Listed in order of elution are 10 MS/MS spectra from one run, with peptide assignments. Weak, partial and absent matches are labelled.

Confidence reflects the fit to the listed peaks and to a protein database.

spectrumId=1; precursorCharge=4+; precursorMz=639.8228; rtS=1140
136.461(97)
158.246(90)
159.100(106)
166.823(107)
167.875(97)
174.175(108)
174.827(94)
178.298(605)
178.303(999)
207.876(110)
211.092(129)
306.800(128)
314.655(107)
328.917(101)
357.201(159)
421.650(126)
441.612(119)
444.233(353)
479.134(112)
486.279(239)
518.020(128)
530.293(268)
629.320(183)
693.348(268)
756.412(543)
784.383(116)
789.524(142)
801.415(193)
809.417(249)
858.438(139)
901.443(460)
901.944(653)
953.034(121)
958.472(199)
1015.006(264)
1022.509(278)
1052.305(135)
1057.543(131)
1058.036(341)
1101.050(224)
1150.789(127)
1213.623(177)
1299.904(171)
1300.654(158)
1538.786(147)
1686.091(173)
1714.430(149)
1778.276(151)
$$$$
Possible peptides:
1) DTPAKNAQKSNQNGKDSKPSSTPR: fairly high
Modified residues: none
Chemical formula: C103H174N36O40
Explained intensity: 36%
Measured neutral mass: 2555.262 Da
Order not fixed by the main ion series: D1-K5, N6-N11, N13-K15, D16-S17, K18-S20, T22-P23
Peaks accounted for:
z1: 159.100
z3: 357.201
z4: 444.233
z7: 756.412
z9: 958.472
z12++: 629.320
z13++: 693.348
c5: 530.293
c12: 1300.654
c17++: 901.443
c20++: 1057.543
c21++: 1101.050
c17++ iso1: 901.944

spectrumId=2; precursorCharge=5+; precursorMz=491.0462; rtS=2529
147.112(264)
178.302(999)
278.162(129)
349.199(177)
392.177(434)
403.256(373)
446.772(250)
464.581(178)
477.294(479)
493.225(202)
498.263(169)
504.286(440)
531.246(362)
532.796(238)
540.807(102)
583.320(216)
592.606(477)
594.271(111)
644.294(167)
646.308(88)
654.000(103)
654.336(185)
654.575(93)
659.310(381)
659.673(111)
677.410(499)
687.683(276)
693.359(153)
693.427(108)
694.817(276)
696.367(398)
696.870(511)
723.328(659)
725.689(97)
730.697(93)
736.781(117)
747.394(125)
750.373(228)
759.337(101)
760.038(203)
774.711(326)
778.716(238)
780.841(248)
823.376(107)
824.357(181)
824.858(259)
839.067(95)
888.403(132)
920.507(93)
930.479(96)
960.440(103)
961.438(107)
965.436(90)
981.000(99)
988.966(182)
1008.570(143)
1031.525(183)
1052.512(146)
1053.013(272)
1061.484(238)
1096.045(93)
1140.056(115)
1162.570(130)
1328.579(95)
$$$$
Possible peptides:
1) TSGETTQTHTEPTGDSKSIKAFK: high
Modified residues: none
Chemical formula: C103H167N29O40
Explained intensity: 75%
Measured neutral mass: 2450.195 Da
Order not fixed by the main ion series: S2-G3, Q7-T8, E11-P12, S18-I19
Peaks accounted for:
y1: 147.112
y6: 693.427
z2: 278.162
z3: 349.199
z4: 477.294
z6: 677.410
z7++: 403.256
z8++: 446.772
z9++: 504.286
z10++: 532.796
z11++: 583.320
z13++: 696.367
z13+++: 464.581
z14+++: 498.263
z18+++: 654.000
z19+++: 687.683
z20+++: 730.697
z22+++: 778.716
c4: 392.177
c5: 493.225
c6: 594.271
c8: 823.376
c9: 960.440
c10: 1061.484
c10++: 531.246
c12++: 644.294
c13++: 694.817
c14++: 723.328
c15++: 780.841
c16++: 824.357
c17++: 888.403
c17+++: 592.606
c19+++: 659.310
c20++: 1052.512
c21+++: 725.689
c22+++: 774.711
z9+H: 1008.570
z18+++ iso1: 654.336
z13++ iso1: 696.870
c16++ iso1: 824.858
c9 iso1: 961.438
c20++ iso1: 1053.013

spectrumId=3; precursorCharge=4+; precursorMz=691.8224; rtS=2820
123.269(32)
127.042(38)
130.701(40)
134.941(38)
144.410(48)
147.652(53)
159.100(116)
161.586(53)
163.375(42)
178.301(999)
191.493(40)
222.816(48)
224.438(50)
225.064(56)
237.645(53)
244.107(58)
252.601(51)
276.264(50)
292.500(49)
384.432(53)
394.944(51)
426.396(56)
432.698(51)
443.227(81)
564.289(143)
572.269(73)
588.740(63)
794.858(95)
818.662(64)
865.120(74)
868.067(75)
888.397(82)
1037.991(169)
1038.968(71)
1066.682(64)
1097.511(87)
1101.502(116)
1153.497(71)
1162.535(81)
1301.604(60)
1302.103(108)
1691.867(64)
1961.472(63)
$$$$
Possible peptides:
1) FEGGRKPDSWDGNREPGPGHEHFR: low
Measured neutral mass: 2763.260 Da
Peaks accounted for:
y10: 1162.535
z1: 159.100
z3: 443.227
z4: 572.269
z14++: 794.858
z19++: 1101.502
c5: 564.289
c20++: 1097.511

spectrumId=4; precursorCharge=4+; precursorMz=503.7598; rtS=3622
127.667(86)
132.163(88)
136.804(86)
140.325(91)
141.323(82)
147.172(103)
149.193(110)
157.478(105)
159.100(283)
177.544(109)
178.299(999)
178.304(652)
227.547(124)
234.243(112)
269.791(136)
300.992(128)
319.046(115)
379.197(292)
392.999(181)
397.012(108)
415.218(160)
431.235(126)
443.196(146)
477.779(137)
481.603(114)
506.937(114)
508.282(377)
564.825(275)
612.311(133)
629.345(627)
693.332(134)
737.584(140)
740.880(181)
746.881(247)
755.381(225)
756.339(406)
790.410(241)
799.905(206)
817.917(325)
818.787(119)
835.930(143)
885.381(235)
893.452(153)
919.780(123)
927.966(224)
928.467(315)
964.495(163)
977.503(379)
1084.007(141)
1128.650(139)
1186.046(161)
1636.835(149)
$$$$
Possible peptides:
1) FDVGPKEKPLEEPDAQGR: fairly high
Modified residues: none
Chemical formula: C88H138N24O30
Explained intensity: 44%
Measured neutral mass: 2011.010 Da
Order not fixed by the main ion series: F1-V3, G4-P5, K6-E7, K8-P9, E12-D14, A15-G17
Peaks accounted for:
y4: 431.235
z1: 159.100
z4: 415.218
z7: 756.339
z8: 885.381
z8++: 443.196
z11++: 612.311
z13++: 740.880
z15++: 817.917
c3: 379.197
c7: 790.410
c9++: 508.282
c10: 1128.650
c10++: 564.825
c11++: 629.345
c14++: 799.905
c17++: 927.966
c17++ iso1: 928.467

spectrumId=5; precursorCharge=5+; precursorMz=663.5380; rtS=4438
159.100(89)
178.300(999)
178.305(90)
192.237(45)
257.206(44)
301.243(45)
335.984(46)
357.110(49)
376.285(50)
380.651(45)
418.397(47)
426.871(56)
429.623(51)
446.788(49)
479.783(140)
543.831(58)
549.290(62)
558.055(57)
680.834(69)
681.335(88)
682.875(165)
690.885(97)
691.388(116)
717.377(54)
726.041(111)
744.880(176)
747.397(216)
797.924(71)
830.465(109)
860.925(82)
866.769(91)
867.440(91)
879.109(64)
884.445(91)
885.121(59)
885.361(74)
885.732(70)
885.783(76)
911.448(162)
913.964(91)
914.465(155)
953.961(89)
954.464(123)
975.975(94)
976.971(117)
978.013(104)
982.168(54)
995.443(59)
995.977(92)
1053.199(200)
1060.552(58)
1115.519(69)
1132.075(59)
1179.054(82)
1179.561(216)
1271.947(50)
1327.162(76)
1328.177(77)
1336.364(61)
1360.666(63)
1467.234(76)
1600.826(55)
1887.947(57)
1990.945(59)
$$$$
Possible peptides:
1) TANAGPPRPSSSGYKMTTEDYKKLAPYNIR: fairly high
Modified residues: none
Chemical formula: C145H229N41O46S
Explained intensity: 38%
Measured neutral mass: 3312.654 Da
Order not fixed by the main ion series: T1-Y14, M16-T17, D20-Y21, A25-P26, Y27-I29
Peaks accounted for:
z1: 159.100
z4: 549.290
z6: 717.377
z7: 830.465
z8++: 479.783
z9++: 543.831
z11++: 682.875
z12++: 747.397
z13++: 797.924
z15++: 913.964
z16++: 978.013
c14: 1360.666
c14++: 680.834
c15++: 744.880
c17++: 860.925
c18++: 911.448
c19++: 975.975
c22++: 1179.054
c24+++: 866.769
c14++ iso1: 681.335
z15++ iso1: 914.465
c22++ iso1: 1179.561

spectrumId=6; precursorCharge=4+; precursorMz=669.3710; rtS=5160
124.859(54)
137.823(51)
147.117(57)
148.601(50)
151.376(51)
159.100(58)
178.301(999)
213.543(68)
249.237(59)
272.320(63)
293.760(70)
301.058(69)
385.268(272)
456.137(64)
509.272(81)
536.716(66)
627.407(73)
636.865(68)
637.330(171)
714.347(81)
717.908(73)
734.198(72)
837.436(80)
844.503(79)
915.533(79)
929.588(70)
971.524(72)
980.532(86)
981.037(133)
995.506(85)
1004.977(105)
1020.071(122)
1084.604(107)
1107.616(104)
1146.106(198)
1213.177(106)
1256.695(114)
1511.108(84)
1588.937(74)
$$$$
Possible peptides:
1) FSKEQLPIFKAQNPDAKTTELIR: fairly high
Modified residues: none
Chemical formula: C121H196N32O36
Explained intensity: 33%
Measured neutral mass: 2673.455 Da
Order not fixed by the main ion series: F1-E4, L6-F9, K10-Q12, N13-D15, T18-E20
Peaks accounted for:
z1: 159.100
z3: 385.268
z7: 844.503
z8: 915.533
z18++: 1020.071
c4: 509.272
c5: 637.330
c9: 1107.616
c12++: 717.908
c17++: 980.532
c20++: 1146.106
c17++ iso1: 981.037

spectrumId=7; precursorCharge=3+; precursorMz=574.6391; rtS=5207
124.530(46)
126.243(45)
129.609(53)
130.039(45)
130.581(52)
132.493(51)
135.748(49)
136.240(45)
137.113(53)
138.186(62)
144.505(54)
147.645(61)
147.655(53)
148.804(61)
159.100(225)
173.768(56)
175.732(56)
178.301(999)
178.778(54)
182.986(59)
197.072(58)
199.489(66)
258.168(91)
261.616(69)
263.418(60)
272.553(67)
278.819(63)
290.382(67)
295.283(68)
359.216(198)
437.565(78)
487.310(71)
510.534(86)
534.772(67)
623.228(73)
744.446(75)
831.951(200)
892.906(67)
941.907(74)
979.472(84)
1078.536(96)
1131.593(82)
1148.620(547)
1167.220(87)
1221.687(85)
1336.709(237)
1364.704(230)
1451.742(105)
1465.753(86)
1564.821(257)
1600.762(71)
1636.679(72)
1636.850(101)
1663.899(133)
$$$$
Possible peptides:
1) ALADDDFLTVTGKTVR: fairly high
Modified residues: none
Chemical formula: C75H124N20O26
Explained intensity: 30%
Measured neutral mass: 1720.895 Da
Order not fixed by the main ion series: A1-T9, T11-G12
Peaks accounted for:
z1: 159.100
z2: 258.168
z3: 359.216
z4: 487.310
z7: 744.446
c9: 979.472
c10: 1078.536
c13: 1364.704
c14: 1465.753
c15: 1564.821
z11+H: 1221.687
z12+H: 1336.709
z13+H: 1451.742

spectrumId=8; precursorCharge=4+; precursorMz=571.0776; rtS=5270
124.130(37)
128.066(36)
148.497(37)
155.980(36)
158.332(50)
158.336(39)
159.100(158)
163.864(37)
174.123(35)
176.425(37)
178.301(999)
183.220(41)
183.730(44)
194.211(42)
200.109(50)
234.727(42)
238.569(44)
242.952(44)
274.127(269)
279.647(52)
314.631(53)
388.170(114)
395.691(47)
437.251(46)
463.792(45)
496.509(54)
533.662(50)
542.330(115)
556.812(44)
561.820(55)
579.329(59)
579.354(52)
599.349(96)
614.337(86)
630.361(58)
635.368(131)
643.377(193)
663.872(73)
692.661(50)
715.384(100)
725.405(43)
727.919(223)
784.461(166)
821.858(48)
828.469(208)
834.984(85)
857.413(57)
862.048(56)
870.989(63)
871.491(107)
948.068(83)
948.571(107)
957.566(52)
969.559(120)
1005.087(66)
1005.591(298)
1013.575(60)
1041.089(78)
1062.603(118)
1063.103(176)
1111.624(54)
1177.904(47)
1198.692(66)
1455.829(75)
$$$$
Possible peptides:
1) SVLQPSQQKLAEKLTILNDR: high
Modified residues: none
Chemical formula: C99H173N29O32
Explained intensity: 43%
Measured neutral mass: 2280.281 Da
Order not fixed by the main ion series: S1-P5, S6-K9, L10-A11
Peaks accounted for:
z1: 159.100
z2: 274.127
z3: 388.170
z5: 614.337
z6: 715.384
z7: 828.469
z11++: 635.368
z15++: 870.989
c5: 542.330
c9: 1013.575
c11++: 599.349
c12++: 663.872
c13++: 727.919
c14++: 784.461
c15++: 834.984
c17++: 948.068
c18++: 1005.087
c19++: 1062.603
z8+H: 957.566
z15++ iso1: 871.491
c17++ iso1: 948.571
c19++ iso1: 1063.103

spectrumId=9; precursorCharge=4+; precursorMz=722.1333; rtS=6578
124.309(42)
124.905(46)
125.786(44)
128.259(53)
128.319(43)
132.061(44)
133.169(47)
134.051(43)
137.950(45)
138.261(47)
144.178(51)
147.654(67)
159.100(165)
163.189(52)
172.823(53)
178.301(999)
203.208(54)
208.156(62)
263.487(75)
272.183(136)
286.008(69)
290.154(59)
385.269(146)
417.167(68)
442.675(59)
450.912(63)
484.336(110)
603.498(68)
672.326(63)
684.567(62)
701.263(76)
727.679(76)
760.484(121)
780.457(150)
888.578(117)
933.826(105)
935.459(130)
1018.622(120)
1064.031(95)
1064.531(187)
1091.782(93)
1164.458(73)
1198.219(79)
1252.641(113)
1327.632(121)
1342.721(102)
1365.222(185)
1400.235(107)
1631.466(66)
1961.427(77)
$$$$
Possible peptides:
1) ADTQTYQPYNKDWIKEKIYVLLR: fairly high
Modified residues: none
Chemical formula: C134H205N33O38
Explained intensity: 31%
Measured neutral mass: 2884.504 Da
Order not fixed by the main ion series: A1-K11, D12-K15, I18-Y19
Peaks accounted for:
z1: 159.100
z2: 272.183
z3: 385.269
z4: 484.336
z6: 760.484
z7: 888.578
z12++: 780.457
c11: 1327.632
c15++: 935.459
c17++: 1064.031
z8+H: 1018.622
c17++ iso1: 1064.531

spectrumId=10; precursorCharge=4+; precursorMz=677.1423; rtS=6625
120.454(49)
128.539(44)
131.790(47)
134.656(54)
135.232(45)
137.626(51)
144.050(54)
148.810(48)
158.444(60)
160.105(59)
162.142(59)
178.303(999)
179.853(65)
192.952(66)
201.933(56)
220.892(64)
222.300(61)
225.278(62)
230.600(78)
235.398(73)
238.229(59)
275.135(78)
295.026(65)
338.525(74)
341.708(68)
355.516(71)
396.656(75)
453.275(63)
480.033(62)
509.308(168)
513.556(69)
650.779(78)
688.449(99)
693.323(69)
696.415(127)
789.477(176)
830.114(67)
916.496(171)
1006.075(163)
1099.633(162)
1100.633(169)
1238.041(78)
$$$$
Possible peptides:
1) YISKM(ox)FLRGDSVIVVLRNPLIAGK: low
Measured neutral mass: 2704.540 Da
Peaks accounted for:
z7: 696.415
z13++: 688.449
z15++: 789.477
z20++: 1099.633
c4: 509.308
c7: 916.496
c17++: 1006.075

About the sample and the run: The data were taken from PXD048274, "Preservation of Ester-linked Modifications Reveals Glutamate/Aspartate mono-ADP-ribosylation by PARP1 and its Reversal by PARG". The material is from Homo sapiens. The study develops sample preparation that preserves labile ester-linked modifications to detect aspartate/glutamate mono-ADP-ribosylation by PARP1 and its removal by PARG. These runs are mono-ADP-ribose peptide enrichments (AbD43647 antibody) from H2O2-treated HPF1 knockout U2OS cells, prepared as whole cell lysate or nuclear soluble fraction and acquired with HCD- or ETD-based methods. HPF1KO U2OS cells, 2 mM H2O2 10 min; whole cell or nuclear soluble lysate; acidic Arg-C Ultra digestion (pH 5, 3 h); anti-mono-ADPr peptide IP; Orbitrap Fusion Lumos with FAIMS, adenine-ion-triggered HCD or ETD fragmentation. Experimental condition: strain: U2OS; material: cells; genotype: HPF1 knockout; treatment: hydrogen peroxide; dose: 2 mM; time: 10 min; extract: nuclear soluble fraction, mono-ADP-ribose peptide enrichment. Digestion protease: trypsin. Instrument and fragmentation method: Orbitrap Fusion Lumos, ETD.